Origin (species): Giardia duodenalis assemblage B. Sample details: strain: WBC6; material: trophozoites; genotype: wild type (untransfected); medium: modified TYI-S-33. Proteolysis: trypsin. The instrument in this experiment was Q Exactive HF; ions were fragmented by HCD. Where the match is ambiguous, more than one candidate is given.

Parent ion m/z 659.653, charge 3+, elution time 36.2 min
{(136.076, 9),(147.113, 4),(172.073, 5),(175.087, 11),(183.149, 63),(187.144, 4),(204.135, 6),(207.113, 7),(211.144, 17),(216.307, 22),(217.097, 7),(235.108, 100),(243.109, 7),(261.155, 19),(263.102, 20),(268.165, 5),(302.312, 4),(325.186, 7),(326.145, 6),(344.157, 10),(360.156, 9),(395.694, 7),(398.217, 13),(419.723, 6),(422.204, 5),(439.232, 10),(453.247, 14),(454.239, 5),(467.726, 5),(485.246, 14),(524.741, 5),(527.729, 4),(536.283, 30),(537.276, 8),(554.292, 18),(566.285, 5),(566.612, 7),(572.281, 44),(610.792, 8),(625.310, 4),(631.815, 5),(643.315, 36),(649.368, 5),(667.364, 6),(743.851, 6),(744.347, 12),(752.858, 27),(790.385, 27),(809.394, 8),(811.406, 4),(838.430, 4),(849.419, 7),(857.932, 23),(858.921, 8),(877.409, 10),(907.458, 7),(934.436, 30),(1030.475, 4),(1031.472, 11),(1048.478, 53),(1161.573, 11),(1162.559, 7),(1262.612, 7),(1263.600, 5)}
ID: DFPIGGQTINGSFASSHGGK
Estimated confidence: firm, 99%
Theoretical neutral mass: 1975.9388 Da
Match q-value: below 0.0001
Observed mass: 1975.937 Da
Order taken from the database: D1-F2, G5-Q7
Annotated peaks:
  147.113 y1
  172.073 int(NG)
  183.149 int(PI-CO)
  204.135 y2
  211.144 int(PI)
  235.108 a2
  243.109 int(GGQ)
  261.155 y3
  263.102 b2
  268.165 int(PIG)
  325.186 int(PIGG)
  344.157 int(GGQT)
  360.156 b3
  395.694 y8²⁺
  398.217 y4
  453.247 int(PIGGQ)
  467.726 y10²⁺
  485.246 y5
  524.741 y11²⁺
  554.292 int(PIGGQT)
  572.281 y6
  625.310 y7-H2O
  631.815 y13²⁺
  643.315 y7
  743.851 y16-H2O²⁺
  744.347 y16-NH3²⁺
  752.858 y16²⁺
  790.385 y8
  809.394 y17²⁺
  849.419 y18-NH3²⁺
  857.932 y18²⁺
  877.409 y9
  934.436 y10
  1030.475 y11-H2O
  1031.472 y11-NH3
  1048.478 y11
  1161.573 y12
  1262.612 y13